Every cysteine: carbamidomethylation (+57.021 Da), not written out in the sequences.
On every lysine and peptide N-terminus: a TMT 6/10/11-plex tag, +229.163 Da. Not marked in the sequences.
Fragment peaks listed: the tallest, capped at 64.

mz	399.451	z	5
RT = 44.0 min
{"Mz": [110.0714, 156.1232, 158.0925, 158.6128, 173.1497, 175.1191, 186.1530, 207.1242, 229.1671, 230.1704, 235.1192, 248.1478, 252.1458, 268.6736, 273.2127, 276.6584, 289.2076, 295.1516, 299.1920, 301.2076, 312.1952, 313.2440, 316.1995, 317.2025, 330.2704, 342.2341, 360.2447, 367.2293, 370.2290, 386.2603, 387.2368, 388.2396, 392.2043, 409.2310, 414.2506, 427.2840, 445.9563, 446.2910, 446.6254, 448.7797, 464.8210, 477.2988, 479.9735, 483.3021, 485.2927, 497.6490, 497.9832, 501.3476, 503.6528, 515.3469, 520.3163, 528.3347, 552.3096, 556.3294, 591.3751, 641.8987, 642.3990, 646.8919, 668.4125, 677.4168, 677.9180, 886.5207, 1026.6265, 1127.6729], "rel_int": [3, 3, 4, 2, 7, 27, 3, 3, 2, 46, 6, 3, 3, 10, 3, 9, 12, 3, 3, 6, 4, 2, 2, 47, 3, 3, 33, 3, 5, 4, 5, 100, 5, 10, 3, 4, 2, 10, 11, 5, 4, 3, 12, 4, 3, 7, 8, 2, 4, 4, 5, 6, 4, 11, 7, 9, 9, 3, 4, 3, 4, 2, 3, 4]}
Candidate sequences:
* SAPATGGVKKPHR - 99%
Mods: only the fixed ones
Cleavages seen: 8 of 12
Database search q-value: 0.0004
Precursor neutral mass: 1992.219 Da
Residues whose order the peaks leave open: G7-K10, P11-H12
Peak labels: y1 +R (175.1191); y3 +PH (409.2310); y7+++ (427.2840); y8+++ +G (446.2910); y9+++ +T (479.9735); y10+++ +A (503.6528); b1 +S (317.2025); b2 +A (388.2396); b3 +P (485.2927); b4 +A (556.3294); y1-NH3 (158.0925); y2-NH3 (295.1516); y3-NH3 (392.2043); b2-H2O (370.2290); a1 (289.2076); a2 (360.2447); a4 (528.3347); int PH-CO (207.1242); int PH (235.1192); H immonium (110.0714); whole tag (230.1704); y8+++ M+1 (446.6254)

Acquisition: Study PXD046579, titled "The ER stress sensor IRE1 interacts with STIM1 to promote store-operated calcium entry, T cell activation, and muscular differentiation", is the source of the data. This sample is of Mus musculus origin. The sample: strain: mouse embryonic fibroblasts; material: cells; medium: 25 mM glucose medium; extract: Fe-NTA phosphopeptide enrichment; mixed genotypes: IRE1 knockout and IRE1 knockout with IRE1-HA re-expression. Digestion was done with trypsin. Spectra were recorded on Orbitrap Fusion Lumos using HCD fragmentation.